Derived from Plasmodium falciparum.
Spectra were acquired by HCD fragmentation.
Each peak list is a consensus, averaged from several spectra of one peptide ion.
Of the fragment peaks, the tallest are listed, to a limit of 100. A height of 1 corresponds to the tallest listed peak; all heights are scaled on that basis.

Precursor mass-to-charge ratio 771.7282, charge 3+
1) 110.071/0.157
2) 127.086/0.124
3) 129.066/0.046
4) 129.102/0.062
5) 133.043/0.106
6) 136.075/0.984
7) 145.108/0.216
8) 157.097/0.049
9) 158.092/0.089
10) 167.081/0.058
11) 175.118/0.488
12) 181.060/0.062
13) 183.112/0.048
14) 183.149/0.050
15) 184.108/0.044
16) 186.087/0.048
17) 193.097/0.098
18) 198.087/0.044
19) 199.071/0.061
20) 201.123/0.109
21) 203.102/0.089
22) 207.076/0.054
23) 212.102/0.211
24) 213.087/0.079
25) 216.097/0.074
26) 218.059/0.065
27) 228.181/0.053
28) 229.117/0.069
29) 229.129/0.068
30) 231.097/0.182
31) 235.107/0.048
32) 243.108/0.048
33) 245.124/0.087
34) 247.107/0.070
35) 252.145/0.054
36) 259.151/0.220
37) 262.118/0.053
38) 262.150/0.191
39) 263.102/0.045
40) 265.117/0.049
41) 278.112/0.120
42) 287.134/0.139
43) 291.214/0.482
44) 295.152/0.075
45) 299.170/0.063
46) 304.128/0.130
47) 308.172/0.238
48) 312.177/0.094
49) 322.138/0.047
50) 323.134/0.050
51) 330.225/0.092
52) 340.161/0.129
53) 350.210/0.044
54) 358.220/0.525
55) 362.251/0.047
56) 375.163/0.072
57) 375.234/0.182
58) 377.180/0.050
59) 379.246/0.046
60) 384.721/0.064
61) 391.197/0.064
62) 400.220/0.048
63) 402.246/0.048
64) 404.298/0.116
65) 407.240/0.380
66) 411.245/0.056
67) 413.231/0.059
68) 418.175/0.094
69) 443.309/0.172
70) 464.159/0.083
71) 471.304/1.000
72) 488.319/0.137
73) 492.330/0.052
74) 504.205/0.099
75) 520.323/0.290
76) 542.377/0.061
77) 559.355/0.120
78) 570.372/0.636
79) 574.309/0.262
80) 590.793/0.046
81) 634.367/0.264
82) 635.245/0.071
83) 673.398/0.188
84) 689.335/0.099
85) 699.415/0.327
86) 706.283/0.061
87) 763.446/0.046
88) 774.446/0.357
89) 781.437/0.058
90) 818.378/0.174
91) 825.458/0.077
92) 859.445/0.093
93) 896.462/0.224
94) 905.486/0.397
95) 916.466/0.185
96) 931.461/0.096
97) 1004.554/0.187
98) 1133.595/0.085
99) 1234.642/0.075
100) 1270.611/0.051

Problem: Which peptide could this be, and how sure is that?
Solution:
  (+144.10)-NVLVEC(+57.02)GYTEVMTNALLSR (99%)

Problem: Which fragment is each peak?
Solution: 133.043: C(cam) immonium, 136.075: Y immonium, 145.108: intact tag, 158.092: y1-NH3, 175.118: y1, 183.112: int(LS-H2O), 186.087: int(NA), 198.087: int(TN-H2O), 201.123: int(LS), 203.102: int(TE-CO), 213.087: int(TE-H2O), 216.097: int(TN), 218.059: int(C(+57.02)G), 229.117: int(VE), 231.097: int(TE), 245.124: y2-NH3, 247.107: int(YT-H2O), 259.151: b1, 262.150: y2, 265.117: int(YT), 287.134: int(TNA), 299.170: int(NAL), 304.128: int(GYT-H2O), 322.138: int(GYT), 330.225: a2, 358.220: b2, 375.234: y3, 400.220: int(TNAL), 418.175: int(MTNA), 443.309: a3, 471.304: b3, 488.319: y4, 542.377: a4, 559.355: y5, 570.372: b4, 673.398: y6, 699.415: b5, 774.446: y7, 859.445: b6, 905.486: y8, 916.466: b7, 1004.554: y9, 1133.595: y10, 1234.642: y11